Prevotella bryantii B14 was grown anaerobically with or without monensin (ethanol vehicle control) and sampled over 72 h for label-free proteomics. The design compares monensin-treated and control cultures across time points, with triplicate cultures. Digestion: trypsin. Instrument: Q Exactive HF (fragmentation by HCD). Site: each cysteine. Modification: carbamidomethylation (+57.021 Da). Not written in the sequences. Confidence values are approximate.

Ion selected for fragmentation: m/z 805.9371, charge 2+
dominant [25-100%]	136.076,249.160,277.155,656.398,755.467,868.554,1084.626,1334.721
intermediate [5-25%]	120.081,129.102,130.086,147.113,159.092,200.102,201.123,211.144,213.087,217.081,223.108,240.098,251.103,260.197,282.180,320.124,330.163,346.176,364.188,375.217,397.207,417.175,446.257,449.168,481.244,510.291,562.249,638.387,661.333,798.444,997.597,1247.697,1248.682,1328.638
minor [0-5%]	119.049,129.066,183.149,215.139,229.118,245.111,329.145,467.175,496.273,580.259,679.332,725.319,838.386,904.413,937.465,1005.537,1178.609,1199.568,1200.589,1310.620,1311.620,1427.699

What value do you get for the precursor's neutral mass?
First m/z − 1.00728, then × 2: 1609.860 Da.

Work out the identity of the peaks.
y1 147.113, y2 260.197, y4 446.257, y6 656.398, y7 755.467, y8 868.554, y9 997.597, y10 1084.626, y11 1247.697, y12 1334.721, b2 277.155, b3 364.188, y1-H2O 129.102, y1-NH3 130.086, y6-H2O 638.387, b3-H2O 346.176, b6-H2O 725.319, b8-H2O 937.465, a2 249.160, int PL-CO 183.149, int LS 201.123, int PL 211.144, int SE 217.081, int SY-CO 223.108, int DL 229.118, int SY 251.103, int PLA 282.180, int PLAD 397.207, int SYSE 467.175, int PLADL 510.291, imm Y 136.076

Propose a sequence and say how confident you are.
YLSYSEIVPLADLK (confidence 0.99)

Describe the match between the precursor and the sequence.
The theoretical m/z is 805.9374, which gives an error of -0.4 ppm.

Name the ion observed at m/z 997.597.
The signal at m/z 997.597 corresponds to y9, namely the last 9 residues (EIVPLADLK), charge 1+.